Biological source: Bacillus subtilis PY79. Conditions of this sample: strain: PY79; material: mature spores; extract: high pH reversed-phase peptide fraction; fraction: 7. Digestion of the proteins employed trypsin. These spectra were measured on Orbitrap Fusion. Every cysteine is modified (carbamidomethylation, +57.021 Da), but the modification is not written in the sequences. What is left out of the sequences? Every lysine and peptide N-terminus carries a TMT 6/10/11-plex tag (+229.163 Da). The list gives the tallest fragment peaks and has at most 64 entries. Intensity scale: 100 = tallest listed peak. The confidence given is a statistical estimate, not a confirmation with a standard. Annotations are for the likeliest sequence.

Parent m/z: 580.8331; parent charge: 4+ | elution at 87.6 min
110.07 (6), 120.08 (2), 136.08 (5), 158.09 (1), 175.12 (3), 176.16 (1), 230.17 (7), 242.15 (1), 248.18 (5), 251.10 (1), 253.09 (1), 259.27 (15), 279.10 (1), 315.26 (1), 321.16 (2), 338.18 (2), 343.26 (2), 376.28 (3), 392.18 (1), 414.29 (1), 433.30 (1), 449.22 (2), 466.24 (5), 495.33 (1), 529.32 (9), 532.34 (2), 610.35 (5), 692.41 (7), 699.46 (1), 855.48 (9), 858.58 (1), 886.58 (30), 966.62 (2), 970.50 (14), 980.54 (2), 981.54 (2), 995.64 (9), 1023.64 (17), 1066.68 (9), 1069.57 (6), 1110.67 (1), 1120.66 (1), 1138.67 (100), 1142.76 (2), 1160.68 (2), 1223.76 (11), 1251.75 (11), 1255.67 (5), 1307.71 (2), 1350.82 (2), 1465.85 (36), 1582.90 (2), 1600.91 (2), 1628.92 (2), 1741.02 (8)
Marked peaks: H immonium at 110.07; Y immonium at 136.08; y1-17 at 158.09; y1 at 175.12; tag ion at 230.17; internal LQ at 242.15; internal DY-28 at 251.10; internal HD at 253.09; internal DY at 279.10; a1 at 315.26; y2-17 at 321.16; y2 at 338.18; b1 at 343.26; internal DYI at 392.18; b2 at 414.29; y3-17 at 449.22; y3 at 466.24; internal KH at 495.33; b3 at 529.32; internal DKH at 610.35; y5 at 692.41; y6 at 855.48; a4 at 858.58; b4 at 886.58; y7 at 970.50; y14-18(2+) at 980.54; a5 at 995.64; b5 at 1023.64; y8 at 1069.57; a6 at 1110.67; b6-18 at 1120.66; b6 at 1138.67; a7 at 1223.76; b7 at 1251.75; b8 at 1350.82; b9 at 1465.85; a10 at 1600.91; b10 at 1628.92
Peptide: LADKHDIVDYILQYR
Reliability: very strong
Close rivals: -
Modified residues: only the fixed ones | Monoisotopic mass: 2319.2993 Da | Error: +1.7 ppm | Share of listed intensity explained: 83% | Bond coverage: 13 of 14 | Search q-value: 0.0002 | Protein's organism: Bacillus subtilis | Measured neutral mass: 2319.303 Da